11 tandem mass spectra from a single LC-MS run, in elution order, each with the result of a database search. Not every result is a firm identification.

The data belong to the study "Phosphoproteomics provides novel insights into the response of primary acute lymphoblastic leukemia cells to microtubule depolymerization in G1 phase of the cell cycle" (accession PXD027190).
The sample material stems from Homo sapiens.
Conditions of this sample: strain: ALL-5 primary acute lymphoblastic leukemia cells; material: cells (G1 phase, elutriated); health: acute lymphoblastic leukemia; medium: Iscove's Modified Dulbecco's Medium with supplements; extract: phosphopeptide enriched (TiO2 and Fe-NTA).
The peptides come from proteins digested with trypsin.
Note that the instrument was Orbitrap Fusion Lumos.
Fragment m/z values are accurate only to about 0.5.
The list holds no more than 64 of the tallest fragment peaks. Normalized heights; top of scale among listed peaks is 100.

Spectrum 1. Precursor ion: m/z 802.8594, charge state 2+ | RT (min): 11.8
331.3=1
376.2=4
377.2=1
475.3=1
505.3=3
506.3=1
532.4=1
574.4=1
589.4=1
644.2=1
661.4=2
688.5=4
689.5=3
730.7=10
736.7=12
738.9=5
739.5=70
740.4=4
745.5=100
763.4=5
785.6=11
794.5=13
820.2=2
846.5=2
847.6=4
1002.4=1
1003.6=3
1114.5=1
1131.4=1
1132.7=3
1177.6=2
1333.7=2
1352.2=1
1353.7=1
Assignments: 376.2 y3; 505.3 y4; 688.5 b6; 574.4 y5-H3PO4; 661.4 y6-H3PO4; 377.2 y3 iso1
Peptide call: (tmt)-TGSGGVASSS(ph)ESNR (possible) / (tmt)-TGSGGVASS(ph)SESNR (unlikely) / (tmt)-TGSGGVAS(ph)SSESNR (unlikely)
The fragments leave the site open.

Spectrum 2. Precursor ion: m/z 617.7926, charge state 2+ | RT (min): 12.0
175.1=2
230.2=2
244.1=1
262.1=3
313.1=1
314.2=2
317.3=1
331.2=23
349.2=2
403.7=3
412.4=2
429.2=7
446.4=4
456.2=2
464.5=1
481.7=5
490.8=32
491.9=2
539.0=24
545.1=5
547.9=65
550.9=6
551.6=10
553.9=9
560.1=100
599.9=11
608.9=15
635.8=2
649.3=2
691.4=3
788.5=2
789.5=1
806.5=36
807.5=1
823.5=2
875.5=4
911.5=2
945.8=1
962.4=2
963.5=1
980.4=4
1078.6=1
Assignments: 175.1 y1; 429.2 y3; 691.4 b4; 806.5 b5; 403.7 b5++; 244.1 y2-H3PO4; 331.2 y3-H3PO4; 788.5 b5-H2O; 875.5 b6-H2O; 962.4 b7-H3PO4; 481.7 b7-H3PO4++; 608.9 prec-H2O++; 807.5 b5 iso1; 963.5 b7-H3PO4 iso1
Peptide call: (tmt)-SFARDSS(ph)R (possible) / (tmt)-SFARDS(ph)SR (possible)
The fragments leave the site open.

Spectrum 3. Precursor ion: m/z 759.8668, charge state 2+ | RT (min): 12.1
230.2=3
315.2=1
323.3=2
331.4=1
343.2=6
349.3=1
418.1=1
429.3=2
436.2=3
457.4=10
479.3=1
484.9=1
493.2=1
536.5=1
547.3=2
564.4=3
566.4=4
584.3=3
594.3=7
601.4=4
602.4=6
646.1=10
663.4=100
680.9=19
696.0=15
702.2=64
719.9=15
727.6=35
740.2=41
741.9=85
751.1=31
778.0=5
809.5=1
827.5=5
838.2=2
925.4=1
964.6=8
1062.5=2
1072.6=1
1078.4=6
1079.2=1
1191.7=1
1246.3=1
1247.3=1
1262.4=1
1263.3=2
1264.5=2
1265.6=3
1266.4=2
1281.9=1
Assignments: 343.2 b1; 457.4 b2; 594.3 b3; 418.1 y4-H3PO4; 740.2 y7-H3PO4; 827.5 y8-H3PO4; 964.6 y9-H3PO4; 1078.4 y10-H3PO4; 663.4 b4-H2O; 1072.6 b8-H3PO4; 566.4 a3; 751.1 prec-H2O++; 1079.2 y10-H3PO4 iso1
Peptide call: (tmt)-LNHSPPQS(ph)SSR (possible) / (tmt)-LNHS(ph)PPQSSSR (unlikely) / (tmt)-LNHSPPQSSS(ph)R (unlikely) / (tmt)-LNHSPPQSS(ph)SR (unlikely)
The fragments leave the site open.

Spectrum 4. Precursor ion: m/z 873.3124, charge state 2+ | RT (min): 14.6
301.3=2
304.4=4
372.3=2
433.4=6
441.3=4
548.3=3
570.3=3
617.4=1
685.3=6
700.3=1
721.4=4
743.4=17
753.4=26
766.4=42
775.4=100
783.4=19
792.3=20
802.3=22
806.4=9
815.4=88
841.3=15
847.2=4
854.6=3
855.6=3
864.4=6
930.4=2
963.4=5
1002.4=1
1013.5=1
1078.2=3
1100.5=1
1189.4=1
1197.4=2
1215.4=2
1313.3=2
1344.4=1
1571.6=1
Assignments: 304.4 y2; 433.4 y3; 548.3 y4; 963.4 y7; 1078.2 y8; 301.3 b1; 372.3 b2; 783.4 b5; 930.4 b6; 1571.6 b11; 617.4 y5-H3PO4; 441.3 b3-H3PO4; 570.3 b4-H3PO4; 685.3 b5-H3PO4; 1013.5 b7-H2O; 1100.5 b8-H3PO4; 1215.4 b9-H3PO4; 1344.4 b10-H3PO4; 864.4 prec-H2O++
Peptide call: (tmt)-AAS(ph)EDM(ox)TS(ph)DEER (possible) / (tmt)-AAS(ph)EDM(ox)T(ph)SDEER (unlikely)
The fragments leave the site open.

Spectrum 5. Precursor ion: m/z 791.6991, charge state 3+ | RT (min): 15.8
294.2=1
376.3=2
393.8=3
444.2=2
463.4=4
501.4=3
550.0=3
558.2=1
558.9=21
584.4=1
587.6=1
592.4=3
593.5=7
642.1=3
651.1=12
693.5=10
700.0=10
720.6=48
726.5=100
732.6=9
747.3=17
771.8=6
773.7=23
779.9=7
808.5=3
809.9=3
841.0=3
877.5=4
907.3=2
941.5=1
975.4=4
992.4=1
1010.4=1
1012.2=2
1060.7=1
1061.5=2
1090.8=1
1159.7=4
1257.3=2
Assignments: 376.3 y1; 463.4 y2; 592.4 y3; 693.5 y4; 808.5 y5; 975.4 y6; 393.8 b3++; 501.4 b5++; 558.9 b6++; 700.0 b8++; 841.0 b10++; 877.5 y6-H3PO4; 593.5 b7-H3PO4++; 651.1 b8-H3PO4++
Peptide call: (tmt)-K(tmt)AQTNDS(ph)DS(ph)DTESK(tmt) (confident)
Theoretical neutral mass: 2372.0754 Da; Mass error: +0.0 ppm; Cleavages seen: 9 of 13; Stretches of unproven order: K1-Q3, T4-N5, S7-D8

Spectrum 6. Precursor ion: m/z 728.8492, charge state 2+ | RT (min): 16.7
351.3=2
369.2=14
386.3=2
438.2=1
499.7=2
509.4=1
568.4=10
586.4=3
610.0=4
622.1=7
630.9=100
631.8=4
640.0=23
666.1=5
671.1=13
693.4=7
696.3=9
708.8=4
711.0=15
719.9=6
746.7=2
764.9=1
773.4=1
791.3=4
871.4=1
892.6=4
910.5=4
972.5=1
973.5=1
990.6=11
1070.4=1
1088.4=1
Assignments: 369.2 y3; 791.3 y7; 386.3 b1; 351.3 y3-H2O; 438.2 y4-H3PO4; 509.4 y5-H3PO4; 693.4 y7-H3PO4; 973.5 y9-H3PO4; 568.4 b3-H3PO4; 990.6 b7-H3PO4; 1070.4 b7-H2O; 719.9 prec-H2O++
Peptide call: (tmt)-RLS(ph)PSAS(ph)PPR (probable) / (tmt)-RLSPS(ph)AS(ph)PPR (unlikely)
The fragments leave the site open.
Theoretical neutral mass: 1455.6839 Da; Mass error: -0.1 ppm; Cleavages seen: 3 of 9; Stretches of unproven order: L2-S3, P4-S7, P8-R10

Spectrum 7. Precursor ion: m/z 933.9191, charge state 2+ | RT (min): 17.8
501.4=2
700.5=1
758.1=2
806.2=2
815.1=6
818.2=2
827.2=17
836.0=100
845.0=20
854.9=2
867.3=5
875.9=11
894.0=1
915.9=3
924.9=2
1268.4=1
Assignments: 501.4 y5; 700.5 b6-H3PO4; 867.3 b7-H3PO4; 1268.4 b11-H3PO4; 924.9 prec-H2O++
Peptide call: (tmt)-GTGGS(ph)ES(ph)SRASGLVGR (unlikely) / (tmt)-GTGGS(ph)ESS(ph)RASGLVGR (unlikely) / (tmt)-GTGGS(ph)ESSRAS(ph)GLVGR (unlikely) / (tmt)-GTGGSES(ph)S(ph)RASGLVGR (unlikely)
The fragments leave the site open.

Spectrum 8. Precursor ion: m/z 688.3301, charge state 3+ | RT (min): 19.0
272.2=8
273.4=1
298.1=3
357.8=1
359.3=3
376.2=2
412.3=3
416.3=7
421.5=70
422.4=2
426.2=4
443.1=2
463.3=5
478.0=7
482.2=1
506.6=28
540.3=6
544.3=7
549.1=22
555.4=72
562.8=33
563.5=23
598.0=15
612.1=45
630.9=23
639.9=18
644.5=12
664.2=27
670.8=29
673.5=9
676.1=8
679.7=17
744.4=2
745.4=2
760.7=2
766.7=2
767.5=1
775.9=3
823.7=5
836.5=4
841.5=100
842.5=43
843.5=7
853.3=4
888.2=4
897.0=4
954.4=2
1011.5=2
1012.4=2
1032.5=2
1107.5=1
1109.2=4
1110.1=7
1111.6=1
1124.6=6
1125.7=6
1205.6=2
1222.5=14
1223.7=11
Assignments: 272.2 y2; 359.3 y3; 673.5 y6; 744.4 y7; 841.5 y8; 421.5 y8++; 1125.7 y11; 563.5 y11++; 555.4 b8++; 1222.5 b9; 612.1 b9++; 412.3 y8-H2O++; 1124.6 b9-H3PO4; 562.8 b9-H3PO4++; 506.6 y10++ or b8-H3PO4++; 842.5 y8 iso1; 1223.7 b9 iso1
Peptide call: (tmt)-GEQVS(ph)QNGLPAEQGSPR (confident)
Theoretical neutral mass: 2061.9684 Da; Mass error: +0.1 ppm; Cleavages seen: 7 of 16; Stretches of unproven order: G1-Q6, N7-G8, E12-G14, P16-R17

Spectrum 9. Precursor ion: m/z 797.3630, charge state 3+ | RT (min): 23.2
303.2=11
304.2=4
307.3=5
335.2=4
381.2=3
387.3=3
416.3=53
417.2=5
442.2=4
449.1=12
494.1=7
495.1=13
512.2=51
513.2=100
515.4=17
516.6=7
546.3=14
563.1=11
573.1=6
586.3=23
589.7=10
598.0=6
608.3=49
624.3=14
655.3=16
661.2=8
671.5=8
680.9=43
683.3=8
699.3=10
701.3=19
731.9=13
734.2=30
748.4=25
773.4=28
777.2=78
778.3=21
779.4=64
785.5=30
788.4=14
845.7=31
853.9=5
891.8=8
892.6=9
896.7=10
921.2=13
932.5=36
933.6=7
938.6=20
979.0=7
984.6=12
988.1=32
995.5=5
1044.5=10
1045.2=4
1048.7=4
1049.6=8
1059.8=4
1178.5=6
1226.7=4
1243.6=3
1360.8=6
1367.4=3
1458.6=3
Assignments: 303.2 y2; 416.3 y3; 515.4 y4; 586.3 y5; 701.3 y6; 932.5 y9; 671.5 y12++; 891.8 y16++; 608.3 b4; 1049.6 b8; 1178.5 b9; 1458.6 b11; 773.4 b12++; 845.7 b14++; 938.6 b16++; 988.1 b17++; 1044.5 b18++; 683.3 y6-H2O; 1243.6 y12-H3PO4; 788.4 b6-H2O; 624.3 b10-H3PO4++; 1360.8 b11-H3PO4; 680.9 b11-H3PO4++; 853.9 b15-H3PO4++; 979.0 b17-H2O++; 995.5 b18-H3PO4++; 1059.8 b19-H3PO4++; 417.2 y3 iso1; 933.6 y9 iso1
Peptide call: (tmt)-SSGM(ox)PTDQES(ph)LSSGDAVLQR (confident)
Theoretical neutral mass: 2389.0671 Da; Mass error: +0.0 ppm; Cleavages seen: 10 of 19; Stretches of unproven order: S1-M4, P5-Q8, S10-L11, S13-G14, Q19-R20

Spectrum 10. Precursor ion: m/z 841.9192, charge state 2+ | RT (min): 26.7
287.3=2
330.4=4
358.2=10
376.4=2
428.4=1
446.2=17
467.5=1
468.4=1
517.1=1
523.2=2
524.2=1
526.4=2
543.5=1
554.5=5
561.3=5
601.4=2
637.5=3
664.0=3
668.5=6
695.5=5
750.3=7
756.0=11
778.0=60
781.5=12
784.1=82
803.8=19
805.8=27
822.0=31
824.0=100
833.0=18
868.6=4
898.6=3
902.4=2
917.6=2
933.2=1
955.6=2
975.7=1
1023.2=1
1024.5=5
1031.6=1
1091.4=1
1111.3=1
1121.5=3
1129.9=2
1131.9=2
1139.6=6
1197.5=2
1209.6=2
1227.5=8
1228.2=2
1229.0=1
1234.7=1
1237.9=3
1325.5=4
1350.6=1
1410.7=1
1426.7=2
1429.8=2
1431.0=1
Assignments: 446.2 y4; 561.3 y5; 1325.5 y12; 287.3 b1; 358.2 b2; 554.5 b4; 668.5 b5; 781.5 b6; 868.6 b7; 955.6 b8; 917.6 y9-H3PO4; 1031.6 y10-H3PO4; 1227.5 y12-H3PO4; 1024.5 b9-H3PO4; 1139.6 b10-H3PO4; 1410.7 b13-H3PO4; 330.4 a2; 833.0 prec-H2O++
Peptide call: (tmt)-GAPVNISSS(ph)DLTGR (probable) / (tmt)-GAPVNISS(ph)SDLTGR (unlikely)
The fragments leave the site open.
Theoretical neutral mass: 1681.8239 Da; Mass error: -0.0 ppm; Cleavages seen: 9 of 13; Stretches of unproven order: P3-V4, L11-R14

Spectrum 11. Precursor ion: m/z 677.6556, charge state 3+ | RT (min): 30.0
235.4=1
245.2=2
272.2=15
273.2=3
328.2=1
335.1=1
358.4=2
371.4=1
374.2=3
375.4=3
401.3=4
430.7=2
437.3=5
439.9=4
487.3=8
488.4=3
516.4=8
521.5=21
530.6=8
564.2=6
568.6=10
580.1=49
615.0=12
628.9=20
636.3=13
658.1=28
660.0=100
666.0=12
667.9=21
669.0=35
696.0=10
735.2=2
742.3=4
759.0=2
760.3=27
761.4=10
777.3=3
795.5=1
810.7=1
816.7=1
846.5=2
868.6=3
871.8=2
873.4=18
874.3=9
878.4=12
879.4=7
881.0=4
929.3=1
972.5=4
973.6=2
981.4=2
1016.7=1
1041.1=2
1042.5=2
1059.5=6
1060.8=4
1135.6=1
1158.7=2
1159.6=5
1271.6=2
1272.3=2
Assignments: 272.2 y2; 401.3 y3; 516.4 y4; 760.3 y6; 873.4 y7; 437.3 y7++; 972.5 y8; 1135.6 y9; 568.6 y9++; 669.0 y11++; 1059.5 b7; 1158.7 b8; 580.1 b8++; 1271.6 b9; 636.3 b9++; 742.3 y6-H2O; 777.3 b5-H2O; 878.4 b6-H2O; 521.5 b7-H2O++; 530.6 b7++ or b8-H3PO4++; 761.4 y6 iso1; 874.3 y7 iso1; 879.4 b6-H2O iso1; 973.6 y8 iso1
Peptide call: (tmt)-VTS(ph)PTTYVLDEDEPR (probable) / (tmt)-VT(ph)SPTTYVLDEDEPR (unlikely)
The fragments leave the site open.
Theoretical neutral mass: 2029.9448 Da; Mass error: +0.1 ppm; Cleavages seen: 8 of 14; Stretches of unproven order: V1-P4, D10-E11, P14-R15